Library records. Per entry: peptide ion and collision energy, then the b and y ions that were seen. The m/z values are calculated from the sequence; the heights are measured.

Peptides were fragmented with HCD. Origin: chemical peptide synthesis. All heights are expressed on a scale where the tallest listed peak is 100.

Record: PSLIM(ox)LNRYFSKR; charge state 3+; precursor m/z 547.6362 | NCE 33
175.119|34% y1
185.092|27% b2
298.176|13% b3
303.214|1% y2
390.246|2% y3
411.260|1% b4
428.743|1% y6^2
485.764|4% y7^2
537.314|2% y4
542.307|14% y8^2
615.824|22% y9^2
672.366|33% y10^2
700.378|5% y5
728.908|46% y11^2
733.895|1% b12^2
772.424|100% y12^2

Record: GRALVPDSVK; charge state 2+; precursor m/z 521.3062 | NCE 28
147.113|90% y1
214.130|9% b2
246.181|21% y2
285.167|2% b3
297.690|3% b6^2
333.213|72% y3
355.203|2% b7^2
398.251|6% b4
398.719|14% b8^2
448.240|5% y4
497.319|84% b5
545.293|52% y5
594.372|2% b6
644.361|7% y6
709.399|100% b7
757.445|5% y7
796.431|76% b8
828.483|12% y8
895.500|67% b9

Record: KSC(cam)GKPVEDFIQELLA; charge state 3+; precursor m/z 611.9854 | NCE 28
203.139|19% y2
561.281|3% b5
574.774|6% b10^2
631.316|19% b11^2
695.345|23% b12^2
757.403|1% b7
759.867|100% b13^2
816.409|58% b14^2
872.951|2% b15^2
1261.625|1% b11

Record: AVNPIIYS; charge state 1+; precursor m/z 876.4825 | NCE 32
171.113|25% b2
269.113|9% y2
285.156|100% b3
382.208|81% b4
495.293|51% b5
592.334|29% y5
608.377|18% b6

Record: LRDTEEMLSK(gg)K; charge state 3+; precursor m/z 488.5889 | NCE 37
147.113|18% y1
270.192|5% b2
308.158|2% b5^2
385.219|6% b3
389.251|17% y2
476.283|30% y3
486.267|20% b4
589.367|22% y4
615.310|56% b5
720.407|8% y5
744.352|100% b6
875.393|29% b7
988.477|6% b8
1075.509|5% b9

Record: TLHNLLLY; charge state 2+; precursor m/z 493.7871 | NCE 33
182.081|100% y1
215.139|1% b2
290.166|5% b5^2
295.165|28% y2
346.708|2% b6^2
352.198|16% b3
466.241|36% b4
579.325|90% b5
692.409|71% b6
805.493|9% b7

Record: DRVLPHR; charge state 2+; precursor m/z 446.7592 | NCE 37
175.119|100% y1
272.135|21% b2
371.204|12% b3
389.246|63% y6^2
409.231|48% y3
484.288|45% b4
522.315|26% y4
581.341|14% b5
621.383|20% y5
718.399|26% b6

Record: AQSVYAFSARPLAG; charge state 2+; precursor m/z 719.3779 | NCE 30
147.076|10% y2
200.103|69% b2
287.135|29% b3
357.213|13% y4
386.203|6% b4
513.314|9% y5
584.352|12% y6
671.383|37% y7
681.862|7% b13^2
818.452|63% y8
889.489|66% y9
1052.552|100% y10
1081.542|9% b10
1151.621|14% y11
1238.653|59% y12

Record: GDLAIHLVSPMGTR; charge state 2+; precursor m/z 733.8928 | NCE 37
173.056|3% b2
175.119|14% y1
276.167|1% y2
286.140|84% b3
333.188|5% y3
357.177|49% b4
464.229|2% y4
470.261|7% b5
499.266|29% y9^2
555.808|1% y10^2
561.281|23% y5
591.327|1% y11^2
607.320|23% b6
647.869|2% y12^2
648.313|48% y6
705.382|1% y13^2
720.404|10% b7
747.382|100% y7
819.472|3% b8
860.466|97% y8
906.504|1% b9
997.525|88% y9
1110.609|18% y10
1181.646|7% y11

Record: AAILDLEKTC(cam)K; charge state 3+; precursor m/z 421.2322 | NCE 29
143.081|32% b2
147.113|15% y1
256.166|4% b3
307.143|6% y2
389.710|20% y6^2
408.191|18% y3
447.223|42% y7^2
503.766|100% y8^2
536.286|21% y4
560.308|48% y9^2
595.826|20% y10^2
665.329|25% y5
778.413|28% y6
893.440|83% y7
1006.524|32% y8

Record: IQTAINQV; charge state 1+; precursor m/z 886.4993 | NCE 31
242.150|90% b2
246.145|25% y2
343.198|52% b3
360.188|34% y3
414.235|100% b4
473.272|8% y4
527.319|23% b5
544.309|3% y5
641.362|14% b6
645.357|6% y6
769.420|13% b7

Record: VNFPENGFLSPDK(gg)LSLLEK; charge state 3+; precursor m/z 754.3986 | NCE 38
147.113|12% y1
214.119|100% b2
276.155|15% y2
361.187|8% b3
389.239|15% y3
502.324|8% y4
578.832|17% y9^2
589.356|27% y5
622.348|4% y10^2
701.325|1% b6
702.440|13% y6
758.347|1% b7
944.578|11% y7
951.004|3% y16^2
1024.539|1% y17^2
1059.604|7% y8
1156.657|29% y9
1243.689|20% y10
1356.773|8% y11
1503.842|1% y12
1560.863|3% y13